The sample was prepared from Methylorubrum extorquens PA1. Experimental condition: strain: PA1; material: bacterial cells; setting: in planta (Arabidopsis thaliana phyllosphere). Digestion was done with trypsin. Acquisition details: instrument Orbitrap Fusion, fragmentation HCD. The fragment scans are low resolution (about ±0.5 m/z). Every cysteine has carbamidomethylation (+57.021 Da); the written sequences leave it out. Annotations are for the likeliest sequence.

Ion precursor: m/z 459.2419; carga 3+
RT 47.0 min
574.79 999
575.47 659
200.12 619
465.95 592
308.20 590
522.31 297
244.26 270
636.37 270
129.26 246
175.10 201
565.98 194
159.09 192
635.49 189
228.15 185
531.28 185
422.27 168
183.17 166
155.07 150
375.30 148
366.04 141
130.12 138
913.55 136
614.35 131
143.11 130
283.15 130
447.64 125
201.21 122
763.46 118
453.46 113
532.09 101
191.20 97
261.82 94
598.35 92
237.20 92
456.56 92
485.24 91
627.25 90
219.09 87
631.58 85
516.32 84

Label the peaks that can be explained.
175.10 y1
308.20 y5²⁺
366.04 y6²⁺
244.26 y6³⁺
422.27 y7²⁺
465.95 y8²⁺
531.28 y9²⁺
574.79 y10²⁺
631.58 y11²⁺
228.15 b2
485.24 y4-NH3
598.35 y5-NH3
200.12 a2
453.46 precursor-H2O³⁺

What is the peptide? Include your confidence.
NLSMSLDLNGRR (0.99)

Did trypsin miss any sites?
The peptide has 1, after R11.